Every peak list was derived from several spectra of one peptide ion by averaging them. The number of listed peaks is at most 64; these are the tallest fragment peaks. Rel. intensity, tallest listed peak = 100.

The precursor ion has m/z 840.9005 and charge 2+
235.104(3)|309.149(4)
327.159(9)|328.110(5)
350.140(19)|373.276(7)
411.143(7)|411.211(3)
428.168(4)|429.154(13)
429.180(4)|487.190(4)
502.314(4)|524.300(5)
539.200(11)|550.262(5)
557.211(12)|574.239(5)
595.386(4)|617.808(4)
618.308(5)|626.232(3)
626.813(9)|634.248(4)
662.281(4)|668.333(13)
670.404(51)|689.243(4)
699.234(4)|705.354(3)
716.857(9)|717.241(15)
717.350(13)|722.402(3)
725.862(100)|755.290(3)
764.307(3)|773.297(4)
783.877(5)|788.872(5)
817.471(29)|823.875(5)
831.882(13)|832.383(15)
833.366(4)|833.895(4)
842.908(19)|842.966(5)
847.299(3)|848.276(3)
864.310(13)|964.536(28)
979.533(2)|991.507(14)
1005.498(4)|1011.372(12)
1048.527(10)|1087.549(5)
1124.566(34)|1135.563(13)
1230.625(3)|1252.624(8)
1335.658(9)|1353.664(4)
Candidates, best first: {"DDPTQC(+57.02)FFPAELIK": "high"}
Modified residues: carbamidomethylation on C6; Molecular formula: C76H113N17O24S; Share of listed intensity explained: 74%; Bonds covered: 9 of 13
Labelled peaks: 309.149 (PTQ-H2O internal), 327.159 (PTQ internal), 328.110 (b3), 373.276 (y3), 411.143 (b4-H2O), 411.211 (PAEL internal), 429.154 (b4), 487.190 (PTQC(+57.02) internal), 502.314 (y4), 524.300 (PAELI internal), 539.200 (b5-H2O), 557.211 (b5), 617.808 (y10-H2O++), 618.308 (y10-NH3++), 626.813 (y10++), 634.248 (PTQC(+57.02)F internal), 668.333 (y11-H2O++), 670.404 (y6), 689.243 (a6), 699.234 (b6-H2O), 716.857 (y12-H2O++), 717.241 (b6), 717.350 (y12-NH3++), 725.862 (y12++), 817.471 (y7), 831.882 (prec-H2O++), 832.383 (prec-NH3++), 864.310 (b7), 964.536 (y8), 1011.372 (b8), 1124.566 (y9), 1252.624 (y10), 1335.658 (y11-H2O), 1353.664 (y11)

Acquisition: The biological material was derived from Zea mays. Ion dissociation was performed by CID.